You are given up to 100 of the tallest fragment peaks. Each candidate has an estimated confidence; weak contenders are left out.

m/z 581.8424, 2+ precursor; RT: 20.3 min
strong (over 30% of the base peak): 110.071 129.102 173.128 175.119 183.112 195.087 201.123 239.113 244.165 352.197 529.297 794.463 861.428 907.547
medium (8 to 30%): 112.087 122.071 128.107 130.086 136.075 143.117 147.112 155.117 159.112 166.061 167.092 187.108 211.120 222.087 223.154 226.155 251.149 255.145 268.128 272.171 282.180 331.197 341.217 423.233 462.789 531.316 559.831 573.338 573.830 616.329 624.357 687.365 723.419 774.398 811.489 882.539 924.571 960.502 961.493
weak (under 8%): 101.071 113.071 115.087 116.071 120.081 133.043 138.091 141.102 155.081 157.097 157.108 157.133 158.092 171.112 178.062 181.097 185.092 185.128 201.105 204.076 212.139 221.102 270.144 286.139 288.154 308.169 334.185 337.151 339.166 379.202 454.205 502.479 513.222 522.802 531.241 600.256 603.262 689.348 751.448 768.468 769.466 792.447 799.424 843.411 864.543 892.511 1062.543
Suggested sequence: THLAVNRVPR
ID confidence: 99%
PTMs: none | Elemental formula: C50H87N19O13 | Calculated mass: 1161.6731 Da | Precursor mass error: -2.4 ppm | Matched intensity: 29% | Cleavages seen: 7 of 9 | Precursor neutral mass: 1161.670 Da | Residues the ladder does not order: V5-R7
Explained peaks: 175.119 y1 +R | 272.171 y2 +P | 811.489 y7 | 924.571 y8 +L | 462.789 y8^2+ | 531.316 y9^2+ +H | 239.113 b2 +TH | 352.197 b3 +L | 423.233 b4 +A | 792.447 b7 +VNR | 157.108 y1-H2O | 158.092 y1-NH3 | 255.145 y2-NH3 | 624.357 y5-NH3 | 723.419 y6-NH3 | 794.463 y7-NH3 | 907.547 y8-NH3 | 522.802 y9-NH3^2+ | 221.102 b2-H2O | 334.185 b3-H2O | 211.120 a2 | 110.071 immonium H | 112.087 immonium R-NH3

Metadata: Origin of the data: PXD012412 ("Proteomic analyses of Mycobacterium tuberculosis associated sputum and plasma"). Species listed for the study: Mycobacterium tuberculosis and Homo sapiens. Conditions of this sample: extract: FASP tryptic digest. The digest was prepared with trypsin. Tandem mass spectra were obtained on Q Exactive by means of HCD fragmentation.